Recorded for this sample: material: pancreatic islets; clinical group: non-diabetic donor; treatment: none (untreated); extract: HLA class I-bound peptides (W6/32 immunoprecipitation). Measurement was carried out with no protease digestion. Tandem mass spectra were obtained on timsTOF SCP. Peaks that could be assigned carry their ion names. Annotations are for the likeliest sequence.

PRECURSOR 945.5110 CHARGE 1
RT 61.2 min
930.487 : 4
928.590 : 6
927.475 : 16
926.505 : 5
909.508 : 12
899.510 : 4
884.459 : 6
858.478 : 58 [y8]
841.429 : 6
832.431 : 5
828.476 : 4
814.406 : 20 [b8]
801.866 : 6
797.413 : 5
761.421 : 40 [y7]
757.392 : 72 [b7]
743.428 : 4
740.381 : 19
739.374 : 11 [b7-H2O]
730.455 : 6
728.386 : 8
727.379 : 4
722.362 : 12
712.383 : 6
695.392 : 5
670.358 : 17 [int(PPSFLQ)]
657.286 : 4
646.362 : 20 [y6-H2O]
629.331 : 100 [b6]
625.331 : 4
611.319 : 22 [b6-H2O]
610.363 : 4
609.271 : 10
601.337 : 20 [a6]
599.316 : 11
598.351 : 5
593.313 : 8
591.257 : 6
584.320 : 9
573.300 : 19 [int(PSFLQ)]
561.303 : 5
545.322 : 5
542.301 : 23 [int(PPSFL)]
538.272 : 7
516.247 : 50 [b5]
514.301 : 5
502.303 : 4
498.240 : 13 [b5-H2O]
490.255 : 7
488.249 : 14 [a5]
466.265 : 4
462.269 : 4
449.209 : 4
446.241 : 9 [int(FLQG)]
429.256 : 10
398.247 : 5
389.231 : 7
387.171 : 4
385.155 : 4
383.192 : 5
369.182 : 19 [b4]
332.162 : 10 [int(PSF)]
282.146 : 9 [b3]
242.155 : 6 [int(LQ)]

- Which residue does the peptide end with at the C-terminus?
  That is leucine or isoleucine (L/I).

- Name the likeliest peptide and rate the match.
  SPPSFLQGL, confident, 99%

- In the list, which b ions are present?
  b3, b4, b5, b6, b7 and b8.

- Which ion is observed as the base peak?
  At m/z 629.331 the ion is b6, which denotes the first 6 residues (SPPSFL), charge 1+.

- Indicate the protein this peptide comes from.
  Zinc finger protein 703 (ZNF703, Q9H7S9), residues 367 to 375.